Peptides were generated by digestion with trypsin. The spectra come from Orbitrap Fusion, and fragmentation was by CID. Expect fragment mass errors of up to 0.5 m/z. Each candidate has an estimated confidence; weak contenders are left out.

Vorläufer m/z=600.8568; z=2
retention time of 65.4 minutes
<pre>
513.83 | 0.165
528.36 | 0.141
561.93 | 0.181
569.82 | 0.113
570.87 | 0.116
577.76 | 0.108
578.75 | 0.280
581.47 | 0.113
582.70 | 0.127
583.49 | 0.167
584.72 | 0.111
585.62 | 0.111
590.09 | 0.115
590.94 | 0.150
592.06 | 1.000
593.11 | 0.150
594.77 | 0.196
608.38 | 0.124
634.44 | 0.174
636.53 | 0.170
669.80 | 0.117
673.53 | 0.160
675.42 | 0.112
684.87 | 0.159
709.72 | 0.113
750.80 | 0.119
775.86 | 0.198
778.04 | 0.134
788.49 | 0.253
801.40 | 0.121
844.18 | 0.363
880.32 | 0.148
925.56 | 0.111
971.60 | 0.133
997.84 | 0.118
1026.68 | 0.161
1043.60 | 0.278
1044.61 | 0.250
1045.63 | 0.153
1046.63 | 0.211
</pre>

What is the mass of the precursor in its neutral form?
Take the m/z, subtract 1.00728, multiply what remains by 2, and you get 1199.699 Da.

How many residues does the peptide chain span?
Residues: 8.

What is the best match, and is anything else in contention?
(+229.16)-GLQFLHTR - 99%

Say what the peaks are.
528.36 b3, 592.06 p-H2O(2+), 673.53 y5, 675.42 b4, 788.49 b5, 801.40 y6, 925.56 b6, 1026.68 b7